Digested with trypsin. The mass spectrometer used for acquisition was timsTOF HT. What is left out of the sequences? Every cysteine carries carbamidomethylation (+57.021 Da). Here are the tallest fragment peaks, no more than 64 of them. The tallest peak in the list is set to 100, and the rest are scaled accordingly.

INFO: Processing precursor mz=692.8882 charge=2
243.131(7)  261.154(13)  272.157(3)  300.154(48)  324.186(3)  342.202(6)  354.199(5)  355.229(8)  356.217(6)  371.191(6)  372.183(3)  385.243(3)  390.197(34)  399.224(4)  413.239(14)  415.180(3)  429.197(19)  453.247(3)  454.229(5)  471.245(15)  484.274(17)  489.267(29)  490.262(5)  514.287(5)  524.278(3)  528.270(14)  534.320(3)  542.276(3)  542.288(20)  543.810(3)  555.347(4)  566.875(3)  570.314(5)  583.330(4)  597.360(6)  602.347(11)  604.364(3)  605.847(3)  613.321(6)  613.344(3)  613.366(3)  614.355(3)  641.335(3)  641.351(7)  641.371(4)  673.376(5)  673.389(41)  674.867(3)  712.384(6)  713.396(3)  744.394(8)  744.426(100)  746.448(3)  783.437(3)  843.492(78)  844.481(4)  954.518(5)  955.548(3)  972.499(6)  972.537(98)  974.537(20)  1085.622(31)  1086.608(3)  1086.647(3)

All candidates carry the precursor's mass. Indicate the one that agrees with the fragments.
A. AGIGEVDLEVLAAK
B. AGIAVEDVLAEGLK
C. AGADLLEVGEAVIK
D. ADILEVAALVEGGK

Answer: D
The number of matched b and y ions is 2 for A, 1 for B, 1 for C and 14 for D.

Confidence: secure, 99%
Annotated peaks:
m/z 744.43: y8
m/z 972.54: y10
m/z 843.49: y9
m/z 300.15: b3
m/z 673.39: y7
m/z 390.20: y4
m/z 1085.62: y11
m/z 489.27: y5
m/z 542.29: b5
m/z 471.25: internal-DILE
m/z 413.24: b4
m/z 261.15: y3
m/z 602.35: y6
m/z 641.35: b6
m/z 712.38: b7
m/z 371.19: internal-EVAA
m/z 342.20: internal-DIL
m/z 356.22: internal-ILE
m/z 954.52: y10-H2O
m/z 514.29: a5
m/z 399.22: internal-LVEG
m/z 272.16: a3
m/z 385.24: a4
m/z 372.18: y4-H2O
m/z 524.28: b5-H2O